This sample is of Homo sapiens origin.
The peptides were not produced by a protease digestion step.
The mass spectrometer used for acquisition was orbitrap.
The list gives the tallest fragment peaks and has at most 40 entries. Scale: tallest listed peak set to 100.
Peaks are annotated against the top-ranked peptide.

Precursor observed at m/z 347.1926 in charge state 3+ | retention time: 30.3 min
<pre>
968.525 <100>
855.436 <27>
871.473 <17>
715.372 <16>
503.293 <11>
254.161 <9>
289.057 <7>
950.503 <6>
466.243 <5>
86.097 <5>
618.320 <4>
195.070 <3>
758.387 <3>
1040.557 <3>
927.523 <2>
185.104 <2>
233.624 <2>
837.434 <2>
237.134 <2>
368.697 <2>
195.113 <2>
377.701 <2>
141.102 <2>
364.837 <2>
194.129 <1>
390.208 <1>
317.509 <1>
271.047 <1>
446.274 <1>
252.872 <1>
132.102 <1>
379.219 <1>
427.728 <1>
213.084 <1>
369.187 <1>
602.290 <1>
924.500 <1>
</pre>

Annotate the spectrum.
132.102 (y(1) +L) | 446.274 (y(4) +GRT) | 503.293 (y(5) +G) | 618.320 (y(6) +D) | 715.372 (y(7) +P) | 871.473 (y(8) +R) | 968.525 (y(9) +P) | 427.728 (y(8)-NH3++) | 141.102 (a(2)) | 254.161 (int PR) | 369.187 (int RPD) | 466.243 (int PRPD) | 86.097 (immonium L/I)

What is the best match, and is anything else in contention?
1. APRPDGGRTL (prob. 99%)